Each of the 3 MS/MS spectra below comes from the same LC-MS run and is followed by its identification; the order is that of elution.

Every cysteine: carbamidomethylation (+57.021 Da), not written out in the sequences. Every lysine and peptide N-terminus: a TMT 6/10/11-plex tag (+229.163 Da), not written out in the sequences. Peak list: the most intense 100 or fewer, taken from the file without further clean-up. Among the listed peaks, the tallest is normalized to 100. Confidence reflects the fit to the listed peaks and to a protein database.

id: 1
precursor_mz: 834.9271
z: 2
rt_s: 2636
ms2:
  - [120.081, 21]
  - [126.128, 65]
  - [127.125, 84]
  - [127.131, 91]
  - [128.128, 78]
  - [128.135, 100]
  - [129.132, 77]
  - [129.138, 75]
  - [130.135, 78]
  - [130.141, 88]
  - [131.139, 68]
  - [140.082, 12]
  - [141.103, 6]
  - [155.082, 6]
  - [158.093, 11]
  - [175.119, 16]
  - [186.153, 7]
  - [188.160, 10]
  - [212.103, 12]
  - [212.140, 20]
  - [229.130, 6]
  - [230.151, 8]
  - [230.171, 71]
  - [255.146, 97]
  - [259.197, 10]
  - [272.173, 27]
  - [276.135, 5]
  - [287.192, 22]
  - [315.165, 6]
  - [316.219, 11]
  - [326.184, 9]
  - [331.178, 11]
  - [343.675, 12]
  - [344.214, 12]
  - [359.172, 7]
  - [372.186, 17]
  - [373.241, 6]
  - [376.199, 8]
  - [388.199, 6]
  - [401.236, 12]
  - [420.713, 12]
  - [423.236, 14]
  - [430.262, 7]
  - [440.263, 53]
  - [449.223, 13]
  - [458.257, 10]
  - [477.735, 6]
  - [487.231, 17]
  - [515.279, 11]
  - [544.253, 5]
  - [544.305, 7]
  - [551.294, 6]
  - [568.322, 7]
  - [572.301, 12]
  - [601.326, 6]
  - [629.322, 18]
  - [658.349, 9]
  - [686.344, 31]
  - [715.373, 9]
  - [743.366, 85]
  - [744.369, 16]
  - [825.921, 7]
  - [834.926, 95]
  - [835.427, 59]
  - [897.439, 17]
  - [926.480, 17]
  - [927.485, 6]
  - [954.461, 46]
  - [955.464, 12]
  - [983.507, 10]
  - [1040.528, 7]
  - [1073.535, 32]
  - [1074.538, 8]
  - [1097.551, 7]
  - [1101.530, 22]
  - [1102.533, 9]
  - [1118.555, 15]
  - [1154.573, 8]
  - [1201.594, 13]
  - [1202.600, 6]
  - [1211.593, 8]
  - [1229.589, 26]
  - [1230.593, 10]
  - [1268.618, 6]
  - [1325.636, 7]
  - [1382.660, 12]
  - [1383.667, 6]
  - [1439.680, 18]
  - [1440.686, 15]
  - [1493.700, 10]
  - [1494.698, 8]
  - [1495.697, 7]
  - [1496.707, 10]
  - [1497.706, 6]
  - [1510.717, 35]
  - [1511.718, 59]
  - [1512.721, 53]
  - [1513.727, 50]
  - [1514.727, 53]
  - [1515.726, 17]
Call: GGGGGGGGGPGGFQPAPR (confidence 0.99)
Precursor mass error: +3.9 ppm
Bond coverage: 15 of 17
Observed mass: 1667.840 Da
Order not shown by the fragments: P10-G11, P15-A16
Assignments: y(1) at 175.119, y(2) at 272.173, y(4) at 440.263, y(5) at 568.322, y(9) at 926.480, y(10) at 983.507, y(11) at 1040.528, y(12) at 1097.551, y(13) at 1154.573, y(14) at 1211.593, y(15) at 1268.618, y(16) at 1325.636, y(17) at 1382.660, b(1) at 287.192, b(2) at 344.214, b(3) at 401.236, b(4) at 458.257, b(5) at 515.279, b(6) at 572.301, b(7) at 629.322, b(8) at 686.344, b(9) at 743.366, b(11) at 897.439, b(12) at 954.461, b(13) at 1101.530, b(14) at 1229.589, y(1)-NH3 at 158.093, y(2)-NH3 at 255.146, y(3)-NH3 at 326.184, y(4)-NH3 at 423.236, y(5)-NH3 at 551.294, a(1) at 259.197, a(2) at 316.219, a(3) at 373.241, a(4) at 430.262, a(6) at 544.305, a(7) at 601.326, a(8) at 658.349, a(9) at 715.373, a(13) at 1073.535, a(14) at 1201.594, p-H2O++ at 825.921, p++ at 834.926, GP internal at 155.082, GGP internal at 212.103, FQ internal at 276.135, PGGF internal at 359.172, PGGFQ internal at 487.231, imm F at 120.081, cleaved tag at 230.171, reporter at 126.128, reporter at 127.125, reporter at 127.131, reporter at 128.128, reporter at 128.135, reporter at 129.132, reporter at 129.138, reporter at 130.135, reporter at 130.141, reporter at 131.139, b(9) iso1 at 744.369, p++ iso1 at 835.427, y(9) iso1 at 927.485, b(12) iso1 at 955.464, a(13) iso1 at 1074.538, b(13) iso1 at 1102.533, a(14) iso1 at 1202.600, b(14) iso1 at 1230.593, y(17) iso1 at 1383.667

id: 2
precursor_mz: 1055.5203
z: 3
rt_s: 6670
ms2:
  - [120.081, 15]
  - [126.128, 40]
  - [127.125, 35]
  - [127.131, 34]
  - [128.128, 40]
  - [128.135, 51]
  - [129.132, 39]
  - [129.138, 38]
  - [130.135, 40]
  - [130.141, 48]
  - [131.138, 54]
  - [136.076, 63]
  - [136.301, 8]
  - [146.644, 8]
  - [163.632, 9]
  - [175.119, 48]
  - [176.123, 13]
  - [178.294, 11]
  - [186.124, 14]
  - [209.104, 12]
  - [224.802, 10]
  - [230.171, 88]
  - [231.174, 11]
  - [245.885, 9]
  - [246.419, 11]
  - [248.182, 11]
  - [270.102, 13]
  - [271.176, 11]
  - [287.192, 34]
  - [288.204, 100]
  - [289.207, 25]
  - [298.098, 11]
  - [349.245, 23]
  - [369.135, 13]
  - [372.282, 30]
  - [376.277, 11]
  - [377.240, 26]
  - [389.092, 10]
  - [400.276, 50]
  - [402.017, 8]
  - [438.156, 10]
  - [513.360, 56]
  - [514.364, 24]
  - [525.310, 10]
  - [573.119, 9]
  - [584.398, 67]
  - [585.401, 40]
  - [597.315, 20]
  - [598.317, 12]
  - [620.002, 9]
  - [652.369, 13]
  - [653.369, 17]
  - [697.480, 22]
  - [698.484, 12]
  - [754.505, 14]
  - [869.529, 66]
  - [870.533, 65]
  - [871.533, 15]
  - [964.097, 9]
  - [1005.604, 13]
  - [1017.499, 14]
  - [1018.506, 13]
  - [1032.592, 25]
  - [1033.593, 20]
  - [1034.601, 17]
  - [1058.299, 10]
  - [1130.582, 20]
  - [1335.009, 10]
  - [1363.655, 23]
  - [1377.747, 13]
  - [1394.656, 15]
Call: GLLALGDYM(ox)NVQCHACVGGTNVGEDIR (confidence 0.90)
Precursor mass error: +10.7 ppm
Bond coverage: 11 of 26
Observed mass: 3163.539 Da
Order not shown by the fragments: M9-V17, G18-D25
Assignments: y(1) at 175.119, y(2) at 288.204, y(10) at 1017.499, b(1) at 287.192, b(2) at 400.276, b(3) at 513.360, b(4) at 584.398, b(5) at 697.480, b(6) at 754.505, b(7) at 869.529, b(8) at 1032.592, y(2)-NH3 at 271.176, a(2) at 372.282, HA internal at 209.104, CH-CO internal at 270.102, CH internal at 298.098, CHA internal at 369.135, imm Y at 136.076, cleaved tag at 230.171, reporter at 126.128, reporter at 127.125, reporter at 127.131, reporter at 128.128, reporter at 128.135, reporter at 129.132, reporter at 129.138, reporter at 130.135, reporter at 130.141, reporter at 131.138, y(1) iso1 at 176.123, cleaved tag iso1 at 231.174, y(2) iso1 at 289.207, b(3) iso1 at 514.364, b(4) iso1 at 585.401, b(5) iso1 at 698.484, b(7) iso1 at 870.533, b(7) iso2 at 871.533, y(10) iso1 at 1018.506, b(8) iso1 at 1033.593, b(8) iso2 at 1034.601

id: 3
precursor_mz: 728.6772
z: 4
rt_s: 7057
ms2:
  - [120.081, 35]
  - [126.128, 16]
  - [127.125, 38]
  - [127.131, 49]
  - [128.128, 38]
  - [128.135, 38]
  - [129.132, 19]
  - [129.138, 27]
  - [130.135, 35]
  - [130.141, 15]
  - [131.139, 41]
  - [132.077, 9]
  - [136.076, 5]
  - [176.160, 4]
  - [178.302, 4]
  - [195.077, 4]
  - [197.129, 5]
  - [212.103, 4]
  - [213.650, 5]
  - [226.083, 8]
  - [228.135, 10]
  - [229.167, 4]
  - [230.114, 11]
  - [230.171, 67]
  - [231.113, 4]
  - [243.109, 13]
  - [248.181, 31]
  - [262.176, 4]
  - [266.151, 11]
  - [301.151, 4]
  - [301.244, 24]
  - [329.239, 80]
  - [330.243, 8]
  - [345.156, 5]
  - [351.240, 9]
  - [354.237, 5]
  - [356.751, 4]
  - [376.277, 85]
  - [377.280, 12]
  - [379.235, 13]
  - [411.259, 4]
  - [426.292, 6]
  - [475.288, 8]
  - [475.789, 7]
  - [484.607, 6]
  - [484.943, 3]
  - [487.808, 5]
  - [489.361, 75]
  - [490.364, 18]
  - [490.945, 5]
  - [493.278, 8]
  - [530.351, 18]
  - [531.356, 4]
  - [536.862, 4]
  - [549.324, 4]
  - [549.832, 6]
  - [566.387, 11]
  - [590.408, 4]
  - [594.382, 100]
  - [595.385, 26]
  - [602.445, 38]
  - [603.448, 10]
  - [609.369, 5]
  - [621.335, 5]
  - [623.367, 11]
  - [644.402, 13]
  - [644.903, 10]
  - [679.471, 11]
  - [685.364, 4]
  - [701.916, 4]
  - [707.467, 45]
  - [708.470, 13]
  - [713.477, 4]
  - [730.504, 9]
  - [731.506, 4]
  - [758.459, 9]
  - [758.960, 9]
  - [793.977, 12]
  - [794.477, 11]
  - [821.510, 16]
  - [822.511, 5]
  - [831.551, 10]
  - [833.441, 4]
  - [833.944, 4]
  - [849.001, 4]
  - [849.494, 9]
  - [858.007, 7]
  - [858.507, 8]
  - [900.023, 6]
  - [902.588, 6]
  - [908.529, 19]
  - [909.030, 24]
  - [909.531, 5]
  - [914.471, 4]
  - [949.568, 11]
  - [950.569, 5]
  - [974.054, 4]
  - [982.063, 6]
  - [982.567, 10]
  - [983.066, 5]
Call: VPPAINQFTQALDRQTATQLLK (confidence 0.99)
Precursor mass error: +3.4 ppm
Bond coverage: 18 of 21
Observed mass: 2910.680 Da
Order not shown by the fragments: P3-A4, R14-T16
Assignments: y(1) at 376.277, y(2) at 489.361, y(3) at 602.445, y(4) at 730.504, y(5) at 831.551, y(6) at 902.588, y(9)++ at 644.402, y(10)++ at 701.916, y(11)++ at 758.459, y(12)++ at 793.977, y(13)++ at 858.007, y(14)++ at 908.529, y(15)++ at 982.063, b(1) at 329.239, b(2) at 426.292, b(4) at 594.382, b(5) at 707.467, b(6) at 821.510, b(7) at 949.568, y(4)-NH3 at 713.477, y(13)-H2O++ at 849.001, y(13)-NH3++ at 849.494, y(14)-NH3++ at 900.023, a(1) at 301.244, a(4) at 566.387, a(5) at 679.471, TQ-H2O internal at 212.103, IN internal at 228.135, TQ internal at 230.114, NQ internal at 243.109, PPA internal at 266.151, TQA internal at 301.151, PPAI internal at 379.235, PPAIN internal at 493.278, PPAINQ internal at 621.335, imm F at 120.081, cleaved tag at 230.171, reporter at 126.128, reporter at 127.125, reporter at 127.131, reporter at 128.128, reporter at 128.135, reporter at 129.132, reporter at 129.138, reporter at 130.135, reporter at 130.141, reporter at 131.139, b(1) iso1 at 330.243, y(1) iso1 at 377.280, y(2) iso1 at 490.364, b(4) iso1 at 595.385, y(3) iso1 at 603.448, y(9)++ iso1 at 644.903, b(5) iso1 at 708.470, y(4) iso1 at 731.506, y(11)++ iso1 at 758.960, y(12)++ iso1 at 794.477, b(6) iso1 at 822.511, y(13)++ iso1 at 858.507, y(14)++ iso1 at 909.030, y(14)++ iso2 at 909.531, b(7) iso1 at 950.569, y(15)++ iso1 at 982.567, y(15)++ iso2 at 983.066

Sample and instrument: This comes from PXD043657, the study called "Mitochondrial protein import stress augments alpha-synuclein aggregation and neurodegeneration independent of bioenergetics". Sampled organism(s): Mus musculus. Sample details: material: spinal cord, Triton X-100 insoluble fraction; extract: 0.5% Triton X-100 insoluble fraction. Protease for the digest: trypsin. Instrument of acquisition: Orbitrap Fusion Lumos.